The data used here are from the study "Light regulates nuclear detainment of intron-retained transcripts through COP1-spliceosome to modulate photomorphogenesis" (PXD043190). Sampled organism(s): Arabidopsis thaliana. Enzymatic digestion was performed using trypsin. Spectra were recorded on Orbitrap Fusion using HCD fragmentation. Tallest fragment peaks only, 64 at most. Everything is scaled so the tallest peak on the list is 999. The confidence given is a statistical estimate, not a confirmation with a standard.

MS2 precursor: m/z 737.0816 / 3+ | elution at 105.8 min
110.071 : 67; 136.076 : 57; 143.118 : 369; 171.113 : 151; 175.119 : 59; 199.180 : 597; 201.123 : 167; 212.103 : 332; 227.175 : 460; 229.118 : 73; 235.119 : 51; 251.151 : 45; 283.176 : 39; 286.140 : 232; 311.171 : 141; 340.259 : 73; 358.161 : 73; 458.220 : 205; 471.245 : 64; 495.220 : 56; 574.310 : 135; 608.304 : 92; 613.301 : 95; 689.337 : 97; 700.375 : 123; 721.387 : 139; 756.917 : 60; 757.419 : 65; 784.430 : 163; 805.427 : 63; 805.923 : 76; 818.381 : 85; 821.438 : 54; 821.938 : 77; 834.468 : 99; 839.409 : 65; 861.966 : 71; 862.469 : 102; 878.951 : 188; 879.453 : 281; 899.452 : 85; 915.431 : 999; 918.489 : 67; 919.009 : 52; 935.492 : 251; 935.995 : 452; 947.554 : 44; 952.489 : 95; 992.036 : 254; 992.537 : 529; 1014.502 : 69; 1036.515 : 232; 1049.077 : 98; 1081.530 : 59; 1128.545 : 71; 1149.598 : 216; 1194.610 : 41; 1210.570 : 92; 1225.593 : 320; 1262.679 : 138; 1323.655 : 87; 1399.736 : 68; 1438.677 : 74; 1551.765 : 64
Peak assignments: Imm-H = 110.071 | a2 = 199.180 | b2 = 227.175 | b3 = 340.259 | internal-IDE = 358.161 | internal-IIDE = 471.245 | internal-DEIH = 495.220 | y12(2+) = 700.375 | y13(2+) = 756.917 | y13(2+)+i = 757.419 | y7 = 784.430 | y14(2+) = 821.438 | y14(2+)+i = 821.938 | y15(2+) = 878.951 | y15(2+)+i = 879.453 | y8 = 899.452 | y16(2+) = 935.492 | y16(2+)+i = 935.995 | b8 = 947.554 | y17(2+) = 992.036 | y17(2+)+i = 992.537 | y9 = 1036.515 | y10 = 1149.598 | y11 = 1262.679 | y12 = 1399.736
Proposed sequence: LLIIDEIHLLHDNRGPVLE (confident)
Molecular formula: C100H165N27O29
Theoretical neutral mass: 2208.2267 Da
Error: -1.7 ppm
Intensity explained: 47%
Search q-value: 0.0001
Measured neutral mass: 2208.223 Da
Cleavage: one end was not made by the enzyme
Stretches of unproven order: N13-E19